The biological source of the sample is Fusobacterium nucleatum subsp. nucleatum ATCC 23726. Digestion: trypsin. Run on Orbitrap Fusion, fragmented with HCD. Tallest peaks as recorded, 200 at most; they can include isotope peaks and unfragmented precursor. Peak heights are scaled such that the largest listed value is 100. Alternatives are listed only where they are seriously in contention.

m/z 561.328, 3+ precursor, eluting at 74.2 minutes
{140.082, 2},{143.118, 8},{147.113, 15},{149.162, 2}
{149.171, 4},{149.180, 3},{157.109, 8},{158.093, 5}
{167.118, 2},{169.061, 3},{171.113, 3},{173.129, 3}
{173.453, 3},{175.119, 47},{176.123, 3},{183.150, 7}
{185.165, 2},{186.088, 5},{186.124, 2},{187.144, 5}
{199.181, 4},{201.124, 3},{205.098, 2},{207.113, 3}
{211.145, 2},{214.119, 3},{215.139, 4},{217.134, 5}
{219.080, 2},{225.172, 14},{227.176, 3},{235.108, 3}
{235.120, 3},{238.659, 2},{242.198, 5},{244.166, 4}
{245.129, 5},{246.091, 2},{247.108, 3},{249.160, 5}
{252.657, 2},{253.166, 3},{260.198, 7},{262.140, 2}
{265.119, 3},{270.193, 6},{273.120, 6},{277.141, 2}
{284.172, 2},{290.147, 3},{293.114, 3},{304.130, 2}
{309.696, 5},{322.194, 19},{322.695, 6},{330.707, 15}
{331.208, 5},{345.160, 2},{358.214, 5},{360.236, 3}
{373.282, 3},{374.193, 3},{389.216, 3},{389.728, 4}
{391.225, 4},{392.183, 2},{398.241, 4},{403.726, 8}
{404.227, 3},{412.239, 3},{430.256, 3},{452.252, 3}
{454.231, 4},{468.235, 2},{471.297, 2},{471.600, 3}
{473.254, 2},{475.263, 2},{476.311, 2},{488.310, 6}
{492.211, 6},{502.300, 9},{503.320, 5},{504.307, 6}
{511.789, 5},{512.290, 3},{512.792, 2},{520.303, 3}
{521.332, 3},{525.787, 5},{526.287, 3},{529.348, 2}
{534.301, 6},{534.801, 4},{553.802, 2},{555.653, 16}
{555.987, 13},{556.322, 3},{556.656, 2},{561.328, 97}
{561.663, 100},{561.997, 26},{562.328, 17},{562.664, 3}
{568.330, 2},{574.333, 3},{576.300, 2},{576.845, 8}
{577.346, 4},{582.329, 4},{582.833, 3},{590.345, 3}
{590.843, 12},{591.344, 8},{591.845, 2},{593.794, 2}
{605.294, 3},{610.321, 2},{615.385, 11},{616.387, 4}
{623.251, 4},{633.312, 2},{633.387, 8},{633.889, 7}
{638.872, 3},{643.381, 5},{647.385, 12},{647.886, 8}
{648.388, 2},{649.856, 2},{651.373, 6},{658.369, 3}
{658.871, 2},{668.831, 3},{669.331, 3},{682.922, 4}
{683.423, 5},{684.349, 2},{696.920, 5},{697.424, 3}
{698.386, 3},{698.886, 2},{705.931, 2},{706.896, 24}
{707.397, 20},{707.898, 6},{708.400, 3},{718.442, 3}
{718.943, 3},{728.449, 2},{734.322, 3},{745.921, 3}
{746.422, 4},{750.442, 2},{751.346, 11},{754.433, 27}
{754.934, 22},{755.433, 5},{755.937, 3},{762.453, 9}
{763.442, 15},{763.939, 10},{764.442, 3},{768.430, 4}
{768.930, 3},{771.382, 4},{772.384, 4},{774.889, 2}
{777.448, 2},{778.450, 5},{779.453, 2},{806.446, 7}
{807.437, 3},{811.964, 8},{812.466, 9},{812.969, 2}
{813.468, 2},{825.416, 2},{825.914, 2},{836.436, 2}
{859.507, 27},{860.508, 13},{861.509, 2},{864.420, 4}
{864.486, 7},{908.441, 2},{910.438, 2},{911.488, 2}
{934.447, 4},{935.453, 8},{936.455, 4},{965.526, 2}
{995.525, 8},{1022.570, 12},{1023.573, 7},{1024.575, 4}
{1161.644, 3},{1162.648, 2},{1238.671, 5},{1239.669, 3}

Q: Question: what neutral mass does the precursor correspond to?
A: First m/z − 1.00728, then × 3: 1680.962 Da.

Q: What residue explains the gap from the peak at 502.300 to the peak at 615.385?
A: Gap: 113.085 | Match: leucine or isoleucine (L/I) | Residue mass: 113.084

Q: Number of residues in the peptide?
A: 13 residues.

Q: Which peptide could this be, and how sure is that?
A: RIPHRYPFLLVDR
Match probability: 0.99

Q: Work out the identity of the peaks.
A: {"175.119": "y1", "290.147": "y2", "389.216": "y3", "502.300": "y4", "615.385": "y5", "762.453": "y6", "859.507": "y7", "430.256": "y7 2+", "1022.570": "y8", "511.789": "y8 2+", "658.369": "y10 2+", "706.896": "y11 2+", "471.600": "y11 3+", "763.442": "y12 2+", "270.193": "b2", "504.307": "b4", "252.657": "b4 2+", "330.707": "b5 2+", "412.239": "b6 2+", "534.301": "b8 2+", "590.843": "b9 2+", "647.385": "b10 2+", "696.920": "b11 2+", "754.433": "b12 2+", "157.109": "y1-H2O", "158.093": "y1-NH3", "273.120": "y2-NH3", "1161.644": "y9-NH3", "649.856": "y10-NH3 2+", "698.386": "y11-NH3 2+", "253.166": "b2-NH3", "643.381": "b5-NH3", "322.194": "b5-NH3 2+", "806.446": "b6-NH3", "403.726": "b6-NH3 2+", "452.252": "b7-NH3 2+", "525.787": "b8-NH3 2+", "582.329": "b9-NH3 2+", "638.872": "b10-NH3 2+", "745.921": "b12-NH3 2+", "242.198": "a2", "476.311": "a4", "555.653": "precursor-NH3 3+", "561.328": "precursor 3+", "183.150": "int(IP-CO)", "199.181": "int(LL-CO)", "211.145": "int(IP)", "217.134": "int(PF-CO)", "227.176": "int(LL)", "235.120": "int(PH)", "245.129": "int(PF)", "358.214": "int(PFL)", "471.297": "int(PFLL)", "176.123": "y1 M+1", "322.695": "b5-NH3 2+ M+1", "331.208": "b5 2+ M+1", "404.227": "b6-NH3 2+ M+1", "512.290": "y8 2+ M+1", "512.792": "y8 2+ M+2", "526.287": "b8-NH3 2+ M+1", "534.801": "b8 2+ M+1", "555.987": "precursor-NH3 3+ M+1", "556.322": "precursor-NH3 3+ M+2", "556.656": "precursor-NH3 3+ M+3", "561.663": "precursor 3+ M+1", "561.997": "precursor 3+ M+2", "562.328": "precursor 3+ M+3", "582.833": "b9-NH3 2+ M+1", "591.344": "b9 2+ M+1", "591.845": "b9 2+ M+2", "616.387": "y5 M+1", "647.886": "b10 2+ M+1", "648.388": "b10 2+ M+2", "658.871": "y10 2+ M+1", "697.424": "b11 2+ M+1", "698.886": "y11-NH3 2+ M+1", "707.397": "y11 2+ M+1", "707.898": "y11 2+ M+2", "708.400": "y11 2+ M+3", "746.422": "b12-NH3 2+ M+1", "754.934": "b12 2+ M+1", "755.433": "b12 2+ M+2", "755.937": "b12 2+ M+3", "763.939": "y12 2+ M+1", "764.442": "y12 2+ M+2", "860.508": "y7 M+1", "861.509": "y7 M+2", "1023.573": "y8 M+1", "1024.575": "y8 M+2", "1162.648": "y9-NH3 M+1"}